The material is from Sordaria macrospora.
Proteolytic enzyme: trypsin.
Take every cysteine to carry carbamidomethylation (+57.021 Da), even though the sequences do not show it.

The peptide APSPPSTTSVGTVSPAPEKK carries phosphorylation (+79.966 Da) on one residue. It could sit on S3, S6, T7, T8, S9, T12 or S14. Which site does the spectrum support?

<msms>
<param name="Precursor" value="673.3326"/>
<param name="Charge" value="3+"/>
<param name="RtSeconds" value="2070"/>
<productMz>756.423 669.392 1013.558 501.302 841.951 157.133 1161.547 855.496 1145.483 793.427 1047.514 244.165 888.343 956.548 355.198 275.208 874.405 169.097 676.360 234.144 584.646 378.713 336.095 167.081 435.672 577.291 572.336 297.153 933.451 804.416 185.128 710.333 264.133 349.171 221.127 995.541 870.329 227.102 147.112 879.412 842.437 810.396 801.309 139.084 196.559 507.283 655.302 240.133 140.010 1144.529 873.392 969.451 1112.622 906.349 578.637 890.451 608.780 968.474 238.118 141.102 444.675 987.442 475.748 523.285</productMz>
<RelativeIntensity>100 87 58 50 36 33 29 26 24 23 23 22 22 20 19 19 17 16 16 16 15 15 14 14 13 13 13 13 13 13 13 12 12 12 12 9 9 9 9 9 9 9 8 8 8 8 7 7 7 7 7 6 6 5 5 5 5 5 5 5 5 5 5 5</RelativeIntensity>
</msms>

On the basis of b3 at 336.095, y16(2+) at 793.427 and y17(2+) at 841.951, the site that fits is S3, not S6. It is S3, and not T7, that fits b3 at 336.095, y16(2+) at 793.427 and y17(2+) at 841.951. Checked against b3 at 336.095, y16(2+) at 793.427 and y17(2+) at 841.951: S3 fits, no fit for T8. S3 carries the modification: APS(+79.97)PPSTTSVGTVSPAPEKK.

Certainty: 98%
Marked peaks:
- y7, 756.423
- y6, 669.392
- y10, 1013.558
- y4, 501.302
- y17(2+), 841.951
- y8, 855.496
- b12-H2O, 1145.483
- y16(2+), 793.427
- b9-H2O, 888.343
- y9, 956.548
- int(PEK), 355.198
- y2, 275.208
- b2, 169.097
- y7(2+), 378.713
- b3, 336.095
- y5, 572.336
- y10-H2O, 995.541
- int(PE), 227.102
- y1, 147.112
- b8-H2O, 801.309
- y10(2+), 507.283
- y11, 1112.622
- b9, 906.349
- b3-H3PO4, 238.118
- a2, 141.102
- int(PAPEK), 523.285